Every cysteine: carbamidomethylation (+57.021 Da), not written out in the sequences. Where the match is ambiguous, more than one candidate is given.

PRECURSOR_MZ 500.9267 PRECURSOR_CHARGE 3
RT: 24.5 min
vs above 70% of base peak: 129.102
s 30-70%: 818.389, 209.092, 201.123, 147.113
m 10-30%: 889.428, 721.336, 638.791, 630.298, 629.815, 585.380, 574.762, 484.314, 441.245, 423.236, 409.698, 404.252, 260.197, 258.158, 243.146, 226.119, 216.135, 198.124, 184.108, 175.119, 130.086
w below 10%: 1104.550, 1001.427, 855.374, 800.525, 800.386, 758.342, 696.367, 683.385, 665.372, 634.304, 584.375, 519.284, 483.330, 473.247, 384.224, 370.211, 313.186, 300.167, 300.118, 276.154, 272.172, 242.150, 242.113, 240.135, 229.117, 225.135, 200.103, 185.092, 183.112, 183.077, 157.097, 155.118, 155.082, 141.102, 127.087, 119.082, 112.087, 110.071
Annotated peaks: {"129.102": "y1-H2O+", "130.086": "y1-NH3+", "147.113": "y1+", "225.135": "b2-H2O+", "226.119": "b2-NH3+", "242.113": "int. GPS", "243.146": "b2+", "260.197": "y2+", "272.172": "a3+", "300.118": "int. PSD", "300.167": "b3+", "313.186": "int. PSK", "370.211": "int. KGPS", "384.224": "int. PSKA", "404.252": "y4+", "409.698": "y8++", "629.815": "y13++", "634.304": "y6+", "665.372": "b7-H2O+", "683.385": "b7+", "721.336": "y7+", "800.386": "y8-H2O+", "818.389": "y8+", "889.428": "y9+", "1104.550": "y11+"}
Proposed peptide: NKGPSKAPSDDGSLK
Match probability: 99%
Mods: none | Molecular formula: C62H105N19O24 | Precursor mass error: +0.2 ppm | Intensity explained: 54% | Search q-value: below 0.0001 | Source protein: Unconventional myosin-XVIIIa (Myo18a, Q9JMH9) | Residues: 1986-2000 | Organism: Mus musculus

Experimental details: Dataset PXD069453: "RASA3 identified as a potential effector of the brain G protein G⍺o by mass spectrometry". Taxonomy: Mus musculus. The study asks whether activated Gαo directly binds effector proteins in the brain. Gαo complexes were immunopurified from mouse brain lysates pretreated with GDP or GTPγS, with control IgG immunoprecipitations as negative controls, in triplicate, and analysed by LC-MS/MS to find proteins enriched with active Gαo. Sample details: material: whole brain lysate immunoprecipitate; treatment: control IgG IP; extract: gel plug in-gel tryptic digest. Digestion protease: trypsin. Instrument | Q Exactive Plus.